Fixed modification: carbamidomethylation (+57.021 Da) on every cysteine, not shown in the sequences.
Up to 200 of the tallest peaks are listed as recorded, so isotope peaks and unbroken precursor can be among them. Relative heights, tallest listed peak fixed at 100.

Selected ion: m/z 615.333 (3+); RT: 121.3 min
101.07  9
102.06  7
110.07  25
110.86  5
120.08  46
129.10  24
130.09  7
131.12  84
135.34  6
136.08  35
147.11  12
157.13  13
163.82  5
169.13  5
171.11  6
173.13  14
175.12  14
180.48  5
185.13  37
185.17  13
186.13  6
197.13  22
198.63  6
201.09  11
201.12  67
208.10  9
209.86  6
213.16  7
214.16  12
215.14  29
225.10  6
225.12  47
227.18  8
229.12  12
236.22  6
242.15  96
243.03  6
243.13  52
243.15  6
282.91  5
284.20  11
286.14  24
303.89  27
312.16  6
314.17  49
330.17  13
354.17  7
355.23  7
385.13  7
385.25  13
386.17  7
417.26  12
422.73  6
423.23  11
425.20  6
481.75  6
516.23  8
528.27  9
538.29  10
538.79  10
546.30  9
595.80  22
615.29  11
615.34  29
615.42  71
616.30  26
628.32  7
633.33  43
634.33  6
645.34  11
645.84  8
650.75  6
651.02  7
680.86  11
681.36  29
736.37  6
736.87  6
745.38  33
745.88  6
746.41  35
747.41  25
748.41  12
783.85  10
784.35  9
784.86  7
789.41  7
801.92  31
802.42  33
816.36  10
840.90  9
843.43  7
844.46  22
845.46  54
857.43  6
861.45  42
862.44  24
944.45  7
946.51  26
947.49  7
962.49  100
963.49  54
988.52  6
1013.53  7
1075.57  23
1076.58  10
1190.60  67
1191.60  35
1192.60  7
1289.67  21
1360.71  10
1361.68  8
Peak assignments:
147.11 y1+
417.26 y3+
546.30 y4+
633.33 y5+
746.41 y6+
861.45 y7+
962.49 y8+
481.75 y8++
1075.57 y9+
538.29 y9++
1190.60 y10+
595.80 y10++
1289.67 y11+
645.34 y11++
1360.71 y12+
680.86 y12++
745.38 y13++
801.92 y14++
242.15 b2+
355.23 b3+
129.10 y1-H2O+
130.09 y1-NH3+
843.43 y7-H2O+
736.37 y13-H2O++
857.43 y15-NH3++
225.12 b2-NH3+
214.16 a2+
286.14 internal-AVN(+0.98)
312.16 internal-N(+0.98)IT-H2O
314.17 internal-LEA
330.17 internal-N(+0.98)IT
101.07 Q immonium
102.06 E immonium
243.15 b2+ M+1
538.79 y9++ M+1
634.33 y5+ M+1
645.84 y11++ M+1
745.88 y13++ M+1
747.41 y6+ M+1
748.41 y6+ M+2
802.42 y14++ M+1
862.44 y7+ M+1
963.49 y8+ M+1
1076.58 y9+ M+1
1191.60 y10+ M+1
1192.60 y10+ M+2
Proposed peptide: LQLEAVN(+0.98)ITDLSENRK
Match confidence: 99%
Mods: deamidation on N7 | Chemical formula: C78H134N22O29 | Intensity explained: 50% | Cleavages seen: 13 of 15 | Protein's organism: Homo sapiens | Precursor neutral mass: 1842.977 Da | Order not fixed by the main ion series: L1-Q2, N14-R15

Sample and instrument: Derived from Homo sapiens. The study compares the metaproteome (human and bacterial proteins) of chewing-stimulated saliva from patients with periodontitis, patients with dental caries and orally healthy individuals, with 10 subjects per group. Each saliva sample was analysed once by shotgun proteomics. Sample conditions: material: stimulated saliva; extract: LysC and trypsin digest; method: nano-LC C18 reversed phase, Q Exactive HF, top12 DDA HCD. Digest: trypsin. The data were collected using HCD fragmentation.